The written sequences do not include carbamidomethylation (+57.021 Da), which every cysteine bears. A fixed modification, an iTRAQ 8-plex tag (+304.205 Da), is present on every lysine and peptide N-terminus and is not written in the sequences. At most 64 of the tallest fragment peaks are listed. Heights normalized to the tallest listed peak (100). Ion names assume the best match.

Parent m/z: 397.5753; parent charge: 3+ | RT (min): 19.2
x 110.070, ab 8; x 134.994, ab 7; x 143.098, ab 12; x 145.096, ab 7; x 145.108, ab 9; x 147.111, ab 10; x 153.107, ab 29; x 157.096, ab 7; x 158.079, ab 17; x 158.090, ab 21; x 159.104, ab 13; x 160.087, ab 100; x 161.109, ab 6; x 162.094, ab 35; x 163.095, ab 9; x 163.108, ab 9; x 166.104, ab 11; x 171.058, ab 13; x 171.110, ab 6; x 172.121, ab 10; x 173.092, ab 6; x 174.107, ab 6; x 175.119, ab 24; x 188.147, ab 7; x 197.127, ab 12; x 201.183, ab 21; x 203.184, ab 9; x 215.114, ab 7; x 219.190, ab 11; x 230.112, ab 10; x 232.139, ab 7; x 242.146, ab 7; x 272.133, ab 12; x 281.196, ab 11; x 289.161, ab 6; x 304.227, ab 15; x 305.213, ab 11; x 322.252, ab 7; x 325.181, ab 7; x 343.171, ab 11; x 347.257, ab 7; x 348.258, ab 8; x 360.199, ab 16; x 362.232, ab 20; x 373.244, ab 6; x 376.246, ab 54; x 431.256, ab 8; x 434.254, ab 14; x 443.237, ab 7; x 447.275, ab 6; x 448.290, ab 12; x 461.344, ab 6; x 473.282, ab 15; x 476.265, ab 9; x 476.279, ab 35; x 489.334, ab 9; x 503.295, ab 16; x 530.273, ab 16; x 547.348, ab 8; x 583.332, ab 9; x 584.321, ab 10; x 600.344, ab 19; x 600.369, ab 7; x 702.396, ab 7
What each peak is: 175.119 y1 +R | 232.139 y2 +G | 360.199 y3 +Q | 473.282 y4 +I | 702.396 y6 +TQ | 376.246 b1 +A | 489.334 b2 +L | 158.090 y1-NH3 | 215.114 y2-NH3 | 343.171 y3-NH3 | 584.321 y5-NH3 | 348.258 a1 | 461.344 a2 | 305.213 whole tag
Call: ALTQIQGR
Conf.: almost certain, 99%
Chemical formula: C44[13C]7H91N16[15N]O15
Calculated monoisotopic mass: 1189.7086 Da
Precursor error: -3.8 ppm
Protein's organism: Mus musculus
Stretches of unproven order: T3-Q4

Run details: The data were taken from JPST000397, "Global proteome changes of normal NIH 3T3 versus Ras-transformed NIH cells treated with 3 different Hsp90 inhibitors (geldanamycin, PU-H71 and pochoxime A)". The sample was prepared from Mus musculus. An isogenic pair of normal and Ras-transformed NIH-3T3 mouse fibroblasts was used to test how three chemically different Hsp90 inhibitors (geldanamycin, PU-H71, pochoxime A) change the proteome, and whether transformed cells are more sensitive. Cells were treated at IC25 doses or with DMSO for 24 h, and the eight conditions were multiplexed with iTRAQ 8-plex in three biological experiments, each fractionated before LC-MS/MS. Conditions of this sample: material: cultured fibroblast cells; time: 24 h treatment; medium: DMEM with 10% fetal bovine serum; mixed in run: normal NIH-3T3 and Ras-transformed NIH-3T3 cells treated with vehicle (DMSO), geldanamycin, PU-H71 or pochoxime A. Proteolysis was carried out with trypsin. For these measurements the instrument was TripleTOF 5600.